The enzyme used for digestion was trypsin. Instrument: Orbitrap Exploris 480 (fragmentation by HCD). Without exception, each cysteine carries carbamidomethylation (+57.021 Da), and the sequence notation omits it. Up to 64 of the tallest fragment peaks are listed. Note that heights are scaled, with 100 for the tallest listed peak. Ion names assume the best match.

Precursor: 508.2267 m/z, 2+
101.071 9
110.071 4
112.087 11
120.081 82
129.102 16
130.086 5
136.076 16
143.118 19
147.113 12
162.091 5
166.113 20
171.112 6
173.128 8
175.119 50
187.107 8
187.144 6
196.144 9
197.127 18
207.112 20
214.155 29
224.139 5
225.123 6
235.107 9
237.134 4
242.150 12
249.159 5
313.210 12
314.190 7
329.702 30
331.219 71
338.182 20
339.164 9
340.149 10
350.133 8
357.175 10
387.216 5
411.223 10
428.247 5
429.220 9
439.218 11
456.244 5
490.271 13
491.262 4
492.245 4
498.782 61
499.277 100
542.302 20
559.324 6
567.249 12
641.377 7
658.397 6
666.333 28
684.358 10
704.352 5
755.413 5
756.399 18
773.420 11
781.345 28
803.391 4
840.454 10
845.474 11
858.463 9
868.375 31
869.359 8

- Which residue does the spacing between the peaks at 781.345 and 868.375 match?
  A difference of 87.030 is observed; it matches serine (S), residue mass 87.032.

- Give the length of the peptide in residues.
  It has 8 residues.

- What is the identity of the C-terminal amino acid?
  R (arginine).

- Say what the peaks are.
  {"175.119": "y(1)", "338.182": "y(2)", "567.249": "y(4)", "781.345": "y(6)", "868.375": "y(7)", "235.107": "b(2)", "350.133": "b(3)", "207.112": "a(2)", "112.087": "immonium R-NH3", "120.081": "immonium F", "136.076": "immonium Y"}

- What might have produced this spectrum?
  1. FSDVNDYR (high)
Probable second peptide in the scan: QLDVLDRR, 2+, precursor 507.79. Ions: b(2) 242.150, y(2) 331.219, b(3) 357.175, b(4) 456.244, y(5) 658.397, b(6) 684.358, y(6) 773.420, b(7) 840.454